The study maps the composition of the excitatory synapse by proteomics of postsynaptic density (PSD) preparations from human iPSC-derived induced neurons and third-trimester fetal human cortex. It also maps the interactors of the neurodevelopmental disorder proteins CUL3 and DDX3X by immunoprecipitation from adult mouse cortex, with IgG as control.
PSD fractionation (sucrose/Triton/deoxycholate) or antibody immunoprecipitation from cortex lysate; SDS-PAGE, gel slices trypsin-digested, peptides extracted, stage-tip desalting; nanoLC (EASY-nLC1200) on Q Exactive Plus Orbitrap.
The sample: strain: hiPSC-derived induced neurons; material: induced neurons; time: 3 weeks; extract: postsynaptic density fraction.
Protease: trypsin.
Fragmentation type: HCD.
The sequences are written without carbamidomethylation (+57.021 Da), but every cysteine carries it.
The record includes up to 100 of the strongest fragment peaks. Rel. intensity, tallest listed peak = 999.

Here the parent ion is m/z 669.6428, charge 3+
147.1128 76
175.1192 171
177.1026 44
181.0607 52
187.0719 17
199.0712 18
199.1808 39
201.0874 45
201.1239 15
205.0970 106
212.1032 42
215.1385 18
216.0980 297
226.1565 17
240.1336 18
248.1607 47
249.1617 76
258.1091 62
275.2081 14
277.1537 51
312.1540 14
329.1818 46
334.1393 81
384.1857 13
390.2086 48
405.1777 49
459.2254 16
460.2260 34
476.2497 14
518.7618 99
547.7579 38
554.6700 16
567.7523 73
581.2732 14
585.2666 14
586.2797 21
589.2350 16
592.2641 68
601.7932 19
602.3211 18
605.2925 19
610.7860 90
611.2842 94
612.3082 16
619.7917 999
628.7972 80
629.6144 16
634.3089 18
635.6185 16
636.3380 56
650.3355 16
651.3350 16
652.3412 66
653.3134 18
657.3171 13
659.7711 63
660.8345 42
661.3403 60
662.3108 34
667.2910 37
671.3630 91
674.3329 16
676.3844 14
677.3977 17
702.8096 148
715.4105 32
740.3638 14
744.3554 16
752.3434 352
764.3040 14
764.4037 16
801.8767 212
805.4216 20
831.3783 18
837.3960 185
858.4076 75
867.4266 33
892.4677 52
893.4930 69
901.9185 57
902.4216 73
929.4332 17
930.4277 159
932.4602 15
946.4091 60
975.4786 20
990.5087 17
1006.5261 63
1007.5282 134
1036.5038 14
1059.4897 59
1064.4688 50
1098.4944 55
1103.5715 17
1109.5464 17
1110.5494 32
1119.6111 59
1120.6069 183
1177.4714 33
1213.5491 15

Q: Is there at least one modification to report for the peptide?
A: No modification to report.

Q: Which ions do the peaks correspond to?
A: 175.12 (y1) | 177.10 (a2) | 205.10 (b2) | 258.11 (int(GEA)) | 334.14 (b3) | 390.21 (y3) | 405.18 (b4) | 589.24 (y12 2+) | 592.26 (y5) | 667.29 (y13 2+) | 702.81 (y14 2+) | 752.34 (y15 2+) | 801.88 (y16 2+) | 837.40 (y17 2+) | 901.92 (y18 2+) | 902.42 (y18 2+ isotope) | 930.43 (y19 2+) | 1177.47 (y12)

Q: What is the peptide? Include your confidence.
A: FGEAVVARPGSGDGDSDQSR
Chance of being right: 99%

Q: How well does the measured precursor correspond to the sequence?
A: The m/z calculates to 669.6436, so the error is -1.2 ppm.